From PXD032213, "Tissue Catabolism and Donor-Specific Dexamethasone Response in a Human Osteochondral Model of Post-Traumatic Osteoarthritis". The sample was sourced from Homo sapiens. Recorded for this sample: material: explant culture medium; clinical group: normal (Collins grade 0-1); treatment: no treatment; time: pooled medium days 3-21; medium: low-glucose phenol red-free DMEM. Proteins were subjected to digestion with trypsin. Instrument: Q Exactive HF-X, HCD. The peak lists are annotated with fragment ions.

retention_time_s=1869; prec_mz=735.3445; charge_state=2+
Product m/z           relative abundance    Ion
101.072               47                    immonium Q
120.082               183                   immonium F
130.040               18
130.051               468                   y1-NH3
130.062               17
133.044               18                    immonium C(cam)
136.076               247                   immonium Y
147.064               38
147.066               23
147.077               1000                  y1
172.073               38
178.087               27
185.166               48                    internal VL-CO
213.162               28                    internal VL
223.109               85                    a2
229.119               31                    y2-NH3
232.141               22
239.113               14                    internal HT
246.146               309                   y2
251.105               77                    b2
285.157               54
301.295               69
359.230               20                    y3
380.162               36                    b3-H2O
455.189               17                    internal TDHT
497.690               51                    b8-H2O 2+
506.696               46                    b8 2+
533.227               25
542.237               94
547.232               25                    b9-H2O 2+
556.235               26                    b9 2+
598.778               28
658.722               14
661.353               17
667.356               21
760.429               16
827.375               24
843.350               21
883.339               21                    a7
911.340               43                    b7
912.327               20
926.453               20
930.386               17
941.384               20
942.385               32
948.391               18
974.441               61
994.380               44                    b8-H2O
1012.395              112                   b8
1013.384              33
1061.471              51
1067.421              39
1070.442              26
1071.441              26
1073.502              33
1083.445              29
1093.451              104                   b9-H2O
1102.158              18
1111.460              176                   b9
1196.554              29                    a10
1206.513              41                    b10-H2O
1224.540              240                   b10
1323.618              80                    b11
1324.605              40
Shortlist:
- YSFC(+57.02)TDHTVLVQ, 99%
Theoretical neutral mass: 1468.6657 Da | Explained intensity: 78% | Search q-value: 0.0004 | Organism: Homo sapiens | Measured neutral mass: 1468.674 Da | Peptide ends: one end was not made by the enzyme